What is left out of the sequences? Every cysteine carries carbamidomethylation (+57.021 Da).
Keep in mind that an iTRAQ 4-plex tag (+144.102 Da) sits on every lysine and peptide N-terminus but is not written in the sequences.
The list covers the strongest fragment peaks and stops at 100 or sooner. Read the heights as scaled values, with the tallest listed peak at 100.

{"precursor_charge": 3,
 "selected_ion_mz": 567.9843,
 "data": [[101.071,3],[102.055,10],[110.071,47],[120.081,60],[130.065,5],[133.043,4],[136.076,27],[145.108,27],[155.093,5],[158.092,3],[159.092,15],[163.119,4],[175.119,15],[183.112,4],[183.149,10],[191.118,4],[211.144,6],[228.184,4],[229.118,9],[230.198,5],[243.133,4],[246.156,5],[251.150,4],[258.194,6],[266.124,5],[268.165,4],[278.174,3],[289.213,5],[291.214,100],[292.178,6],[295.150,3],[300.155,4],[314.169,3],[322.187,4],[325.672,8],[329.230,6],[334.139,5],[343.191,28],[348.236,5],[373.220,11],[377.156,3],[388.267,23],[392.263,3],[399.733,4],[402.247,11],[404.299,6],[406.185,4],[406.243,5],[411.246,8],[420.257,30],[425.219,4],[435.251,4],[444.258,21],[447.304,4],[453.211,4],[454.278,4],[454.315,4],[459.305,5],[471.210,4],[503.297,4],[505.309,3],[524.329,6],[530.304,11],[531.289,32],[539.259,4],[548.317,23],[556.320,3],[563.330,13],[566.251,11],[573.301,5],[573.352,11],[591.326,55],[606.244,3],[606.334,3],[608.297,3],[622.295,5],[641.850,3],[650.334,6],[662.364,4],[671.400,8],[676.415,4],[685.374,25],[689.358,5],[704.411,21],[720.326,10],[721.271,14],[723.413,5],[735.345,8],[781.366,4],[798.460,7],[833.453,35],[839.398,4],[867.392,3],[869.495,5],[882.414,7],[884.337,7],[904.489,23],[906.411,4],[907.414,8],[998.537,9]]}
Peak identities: 291.214 = y1 +K, 420.257 = y2 +E, 548.317 = y3 +Q, 685.374 = y4 +H, 343.191 = y4^2+, 798.460 = y5 +L, 399.733 = y5^2+, 869.495 = y6 +A, 435.251 = y6^2+, 998.537 = y7 +E, 556.320 = y8^2+ +I, 258.194 = b1 +L, 373.220 = b2 +D, 444.258 = b3 +A, 591.326 = b4 +F, 704.411 = b5 +I, 833.453 = b6 +E, 904.489 = b7 +A, 641.850 = b10^2+ +LHQ, 402.247 = y2-H2O, 530.304 = y3-H2O, 531.289 = y3-NH3, 230.198 = a1, 563.330 = a4, 676.415 = a5, 243.133 = IE internal, 251.150 = LH internal, 266.124 = HQ internal, 314.169 = IEA internal, 322.187 = ALH internal, 334.139 = DAF internal, 101.071 = Q immonium, 102.055 = E immonium, 110.071 = H immonium, 120.081 = F immonium, 145.108 = tag ion
ID: LDAFIEALHQEK 0.99
Elemental formula: C72[13C]6H124N18[15N]2O22
Mass error: -1.8 ppm
Bonds covered: 11 of 11
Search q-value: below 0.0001
Precursor neutral mass: 1700.931 Da

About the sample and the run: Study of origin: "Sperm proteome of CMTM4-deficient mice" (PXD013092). Taxon: Mus musculus. The sample: material: sperm; itraq mix: Cmtm4 knockout and wild type. The proteins underwent trypsin digestion. Analysis was carried out on Q Exactive.